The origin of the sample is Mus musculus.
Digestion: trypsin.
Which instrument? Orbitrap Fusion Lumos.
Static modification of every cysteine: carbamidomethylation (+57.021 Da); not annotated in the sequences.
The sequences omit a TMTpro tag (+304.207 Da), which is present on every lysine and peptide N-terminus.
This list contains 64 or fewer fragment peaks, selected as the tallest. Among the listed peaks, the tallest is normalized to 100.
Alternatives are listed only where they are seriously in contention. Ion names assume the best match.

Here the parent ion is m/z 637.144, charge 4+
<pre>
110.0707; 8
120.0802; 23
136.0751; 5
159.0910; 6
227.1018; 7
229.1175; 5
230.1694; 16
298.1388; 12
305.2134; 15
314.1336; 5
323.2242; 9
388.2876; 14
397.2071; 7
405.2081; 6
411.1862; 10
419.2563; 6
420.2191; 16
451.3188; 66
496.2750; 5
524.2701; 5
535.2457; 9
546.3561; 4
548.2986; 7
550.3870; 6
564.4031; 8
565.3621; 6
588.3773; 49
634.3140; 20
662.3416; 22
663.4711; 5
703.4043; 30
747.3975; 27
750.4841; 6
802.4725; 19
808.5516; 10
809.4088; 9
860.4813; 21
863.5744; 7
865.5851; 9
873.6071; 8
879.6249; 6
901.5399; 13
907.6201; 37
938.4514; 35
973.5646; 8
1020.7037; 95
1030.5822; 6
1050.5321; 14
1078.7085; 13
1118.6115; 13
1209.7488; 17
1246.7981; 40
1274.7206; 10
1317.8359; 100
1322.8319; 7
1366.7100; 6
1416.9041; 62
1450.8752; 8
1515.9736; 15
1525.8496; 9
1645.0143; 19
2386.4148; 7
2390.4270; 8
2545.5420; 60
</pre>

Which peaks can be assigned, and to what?
451.3188: y1+ +K, 588.3773: y2+ +H, 703.4043: y3+ +D, 802.4725: y4+ +V, 901.5399: y5+ +V, 1030.5822: y6+ +E, 1525.8496: y11+, 808.5516: b2+ +KA, 907.6201: b3+ +V, 1020.7037: b4+ +I, 1246.7981: b6+ +PE, 1317.8359: b7+ +A, 1416.9041: b8+ +V, 1515.9736: b9+ +V, 1645.0143: b10+ +E, 879.6249: a3+, 2545.5420: p+, 227.1018: int(PE), 229.1175: int(VE), 298.1388: int(PEA), 397.2071: int(PEAV), 496.2750: int(PEAVV), 110.0707: imm H, 305.2134: intact tag

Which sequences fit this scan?
KAVIPEAVVEVVDHK
Reliability: near certain, 99%
Next best: -

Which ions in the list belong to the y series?
y1, y2, y3, y4, y5, y6 and y11.